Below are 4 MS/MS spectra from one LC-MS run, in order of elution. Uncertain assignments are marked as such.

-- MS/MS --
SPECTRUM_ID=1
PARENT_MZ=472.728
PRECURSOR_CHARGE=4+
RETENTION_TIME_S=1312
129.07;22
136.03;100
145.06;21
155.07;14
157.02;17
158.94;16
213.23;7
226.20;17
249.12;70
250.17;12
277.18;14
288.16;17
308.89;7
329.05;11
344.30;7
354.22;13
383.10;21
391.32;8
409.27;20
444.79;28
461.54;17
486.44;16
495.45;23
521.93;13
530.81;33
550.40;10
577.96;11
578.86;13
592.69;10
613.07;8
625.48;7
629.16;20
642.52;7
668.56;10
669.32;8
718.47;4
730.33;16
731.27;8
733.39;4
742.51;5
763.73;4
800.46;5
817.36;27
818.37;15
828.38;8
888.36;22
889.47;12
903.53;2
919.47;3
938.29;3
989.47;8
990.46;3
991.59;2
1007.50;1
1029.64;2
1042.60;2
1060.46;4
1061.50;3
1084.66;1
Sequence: no confident match

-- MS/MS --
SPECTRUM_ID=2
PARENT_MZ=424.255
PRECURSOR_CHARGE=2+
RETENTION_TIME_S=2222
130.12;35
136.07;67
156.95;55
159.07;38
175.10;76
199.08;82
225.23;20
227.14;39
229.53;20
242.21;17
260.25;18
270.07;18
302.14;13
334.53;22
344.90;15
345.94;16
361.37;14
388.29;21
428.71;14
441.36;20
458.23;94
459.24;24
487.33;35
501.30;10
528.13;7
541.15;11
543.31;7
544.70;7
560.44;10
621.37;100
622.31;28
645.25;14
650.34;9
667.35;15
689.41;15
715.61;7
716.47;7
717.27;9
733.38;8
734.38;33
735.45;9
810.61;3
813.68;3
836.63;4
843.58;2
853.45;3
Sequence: ILYPSVR, 80%
Fragment matches: 175.10 y1, 458.23 y4, 229.53 y4++, 621.37 y5, 734.38 y6, 227.14 b2, 487.33 b4, 302.14 y5-H2O++, 199.08 a2, 136.07 immonium Y, 459.24 y4 isotope, 622.31 y5 isotope, 735.45 y6 isotope

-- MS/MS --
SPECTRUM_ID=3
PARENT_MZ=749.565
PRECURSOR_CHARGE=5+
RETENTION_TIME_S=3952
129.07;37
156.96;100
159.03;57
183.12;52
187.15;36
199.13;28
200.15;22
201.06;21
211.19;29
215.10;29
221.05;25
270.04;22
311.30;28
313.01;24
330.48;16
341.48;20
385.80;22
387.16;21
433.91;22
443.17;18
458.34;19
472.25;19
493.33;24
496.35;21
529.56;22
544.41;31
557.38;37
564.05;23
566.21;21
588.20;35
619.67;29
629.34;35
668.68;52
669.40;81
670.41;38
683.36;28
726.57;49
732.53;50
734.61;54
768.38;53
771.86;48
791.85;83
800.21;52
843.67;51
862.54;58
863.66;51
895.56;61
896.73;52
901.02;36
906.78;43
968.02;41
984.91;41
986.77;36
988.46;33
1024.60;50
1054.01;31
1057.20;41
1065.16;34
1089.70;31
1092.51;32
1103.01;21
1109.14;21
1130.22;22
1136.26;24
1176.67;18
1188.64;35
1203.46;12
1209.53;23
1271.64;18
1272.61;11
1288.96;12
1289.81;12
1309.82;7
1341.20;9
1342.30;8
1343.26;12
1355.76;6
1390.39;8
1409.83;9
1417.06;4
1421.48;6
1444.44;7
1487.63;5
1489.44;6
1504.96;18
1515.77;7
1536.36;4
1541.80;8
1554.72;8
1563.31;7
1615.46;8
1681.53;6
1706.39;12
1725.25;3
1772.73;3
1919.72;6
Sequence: no reliable match

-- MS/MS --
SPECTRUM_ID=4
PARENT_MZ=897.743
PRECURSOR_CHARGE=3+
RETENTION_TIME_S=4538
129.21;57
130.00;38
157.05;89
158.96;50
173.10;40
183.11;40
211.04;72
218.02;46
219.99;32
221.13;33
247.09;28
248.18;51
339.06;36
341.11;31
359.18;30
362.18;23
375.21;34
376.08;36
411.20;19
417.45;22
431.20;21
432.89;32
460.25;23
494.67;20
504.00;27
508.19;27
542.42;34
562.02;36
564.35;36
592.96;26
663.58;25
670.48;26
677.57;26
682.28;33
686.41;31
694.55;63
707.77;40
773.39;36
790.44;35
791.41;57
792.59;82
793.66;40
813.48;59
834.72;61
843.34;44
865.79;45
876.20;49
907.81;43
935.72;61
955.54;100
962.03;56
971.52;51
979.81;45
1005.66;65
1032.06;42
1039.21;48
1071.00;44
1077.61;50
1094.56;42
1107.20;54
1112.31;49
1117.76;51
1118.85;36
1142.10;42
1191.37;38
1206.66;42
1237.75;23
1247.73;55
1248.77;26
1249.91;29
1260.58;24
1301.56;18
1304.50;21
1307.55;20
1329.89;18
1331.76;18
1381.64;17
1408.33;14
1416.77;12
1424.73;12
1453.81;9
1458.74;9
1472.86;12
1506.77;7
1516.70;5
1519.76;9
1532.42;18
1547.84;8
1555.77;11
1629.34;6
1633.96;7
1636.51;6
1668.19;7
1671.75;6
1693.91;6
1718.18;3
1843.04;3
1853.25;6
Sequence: unassigned

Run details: In terms of species, the sample is from Mus musculus. Experimental condition: strain: Swiss; material: brain synaptic membrane fraction; time: postnatal day 15. Cleaved with trypsin. Data were collected with HCD fragmentation on Orbitrap Fusion. The fragment scans are low resolution (about ±0.5 m/z).